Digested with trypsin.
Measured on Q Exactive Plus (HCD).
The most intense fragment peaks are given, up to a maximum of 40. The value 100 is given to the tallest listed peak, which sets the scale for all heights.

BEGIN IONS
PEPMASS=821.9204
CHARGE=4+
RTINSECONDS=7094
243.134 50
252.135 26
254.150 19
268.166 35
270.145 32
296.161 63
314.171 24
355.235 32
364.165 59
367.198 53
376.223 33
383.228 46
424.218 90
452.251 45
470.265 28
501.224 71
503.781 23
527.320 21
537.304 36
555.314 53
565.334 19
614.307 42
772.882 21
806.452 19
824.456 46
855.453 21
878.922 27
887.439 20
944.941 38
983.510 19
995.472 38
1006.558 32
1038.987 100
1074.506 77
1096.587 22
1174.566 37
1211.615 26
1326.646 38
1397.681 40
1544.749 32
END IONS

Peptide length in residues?
31 residues.

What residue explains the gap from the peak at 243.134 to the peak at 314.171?
Between the peaks lies a gap of 71.037, matching alanine (A), for which the residue mass is 71.037.

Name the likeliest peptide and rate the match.
- ELAAGLPTAISLASTDQTFADDLQQLLHC[Carbamidomethyl]GK - 0.99

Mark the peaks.
b2 (243.134), PTA-H2O internal (252.135), GLP internal (268.166), PTA internal (270.145), b3-H2O (296.161), b3 (314.171), QLL internal (355.235), y3 (364.165), b4-H2O (367.198), LPTA internal (383.228), b5-H2O (424.218), y4 (501.224), a6 (527.320), b6-H2O (537.304), b6 (555.314), y5 (614.307), y13++ (772.882), b9 (824.456), y7 (855.453), y15-NH3++ (878.922), y15++ (887.439), y16++ (944.941), y8 (983.510), y17++ (995.472), b11-H2O (1006.558), y18++ (1038.987), y19++ (1074.506), y9 (1096.587), y21++ (1174.566), y10 (1211.615), y11 (1326.646), y12 (1397.681), y13 (1544.749)

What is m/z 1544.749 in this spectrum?
m/z 1544.749 = y13; the last 13 residues (FADDLQQLLHCGK), charge 1+.

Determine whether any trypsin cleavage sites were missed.
No site was missed.

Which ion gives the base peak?
m/z 1038.987: y18++, the last 18 residues (STDQTFADDLQQLLHCGK), charge 2+.